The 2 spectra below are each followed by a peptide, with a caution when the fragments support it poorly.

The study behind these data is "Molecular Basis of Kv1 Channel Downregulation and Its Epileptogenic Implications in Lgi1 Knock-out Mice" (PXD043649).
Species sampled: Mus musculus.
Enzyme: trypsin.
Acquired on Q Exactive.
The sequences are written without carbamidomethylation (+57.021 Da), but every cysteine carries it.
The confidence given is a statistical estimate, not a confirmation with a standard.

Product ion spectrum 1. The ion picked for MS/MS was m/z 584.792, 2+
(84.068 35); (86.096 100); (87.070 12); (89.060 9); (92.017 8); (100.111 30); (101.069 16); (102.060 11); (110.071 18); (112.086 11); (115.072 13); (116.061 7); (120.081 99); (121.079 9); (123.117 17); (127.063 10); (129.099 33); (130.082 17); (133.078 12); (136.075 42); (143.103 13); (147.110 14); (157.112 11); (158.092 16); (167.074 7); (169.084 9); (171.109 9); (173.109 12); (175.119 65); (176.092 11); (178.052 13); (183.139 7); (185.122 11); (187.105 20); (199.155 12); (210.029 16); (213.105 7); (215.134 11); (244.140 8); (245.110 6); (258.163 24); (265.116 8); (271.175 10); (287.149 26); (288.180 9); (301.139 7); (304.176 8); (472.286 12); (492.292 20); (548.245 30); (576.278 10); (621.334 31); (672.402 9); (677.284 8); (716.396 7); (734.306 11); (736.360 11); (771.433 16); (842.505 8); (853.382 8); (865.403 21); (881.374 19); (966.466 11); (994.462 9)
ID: FREDEGFLR (99%)
Observed mass: 1167.569 Da
Fragment assignments:
(84.068 35) n/a; (86.096 100) immonium L/I; (87.070 12) n/a; (89.060 9) n/a; (92.017 8) n/a; (100.111 30) n/a; (101.069 16) n/a; (102.060 11) n/a; (110.071 18) n/a; (112.086 11) immonium R-NH3; (115.072 13) n/a; (116.061 7) n/a; (120.081 99) immonium F; (121.079 9) n/a; (123.117 17) n/a; (127.063 10) n/a; (129.099 33) n/a; (130.082 17) n/a; (133.078 12) n/a; (136.075 42) n/a; (143.103 13) n/a; (147.110 14) n/a; (157.112 11) n/a; (158.092 16) y1-NH3; (167.074 7) n/a; (169.084 9) n/a; (171.109 9) n/a; (173.109 12) n/a; (175.119 65) y1; (176.092 11) n/a; (178.052 13) n/a; (183.139 7) n/a; (185.122 11) n/a; (187.105 20) n/a; (199.155 12) n/a; (210.029 16) n/a; (213.105 7) n/a; (215.134 11) n/a; (244.140 8) n/a; (245.110 6) n/a; (258.163 24) n/a; (265.116 8) n/a; (271.175 10) y2-NH3; (287.149 26) b2-NH3; (288.180 9) n/a; (301.139 7) n/a; (304.176 8) b2; (472.286 12) n/a; (492.292 20) y4; (548.245 30) b4; (576.278 10) prec-NH3 2+; (621.334 31) y5; (672.402 9) n/a; (677.284 8) b5; (716.396 7) n/a; (734.306 11) b6; (736.360 11) y6; (771.433 16) n/a; (842.505 8) n/a; (853.382 8) a7; (865.403 21) y7; (881.374 19) b7; (966.466 11) a8; (994.462 9) b8

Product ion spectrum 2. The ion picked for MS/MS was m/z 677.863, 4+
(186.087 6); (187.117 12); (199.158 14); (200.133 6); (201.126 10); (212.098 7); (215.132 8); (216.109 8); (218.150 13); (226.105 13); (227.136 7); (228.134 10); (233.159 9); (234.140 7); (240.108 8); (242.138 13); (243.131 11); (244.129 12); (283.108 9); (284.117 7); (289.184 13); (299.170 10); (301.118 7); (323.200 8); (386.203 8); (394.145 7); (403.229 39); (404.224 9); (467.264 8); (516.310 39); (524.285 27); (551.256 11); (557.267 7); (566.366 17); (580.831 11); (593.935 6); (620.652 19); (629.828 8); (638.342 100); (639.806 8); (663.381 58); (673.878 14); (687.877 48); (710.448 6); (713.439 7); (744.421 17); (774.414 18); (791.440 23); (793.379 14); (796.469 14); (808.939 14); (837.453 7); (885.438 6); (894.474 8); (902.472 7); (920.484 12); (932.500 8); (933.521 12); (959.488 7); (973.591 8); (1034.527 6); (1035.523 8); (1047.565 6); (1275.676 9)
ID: no peptide assigned
Observed mass: 2707.423 Da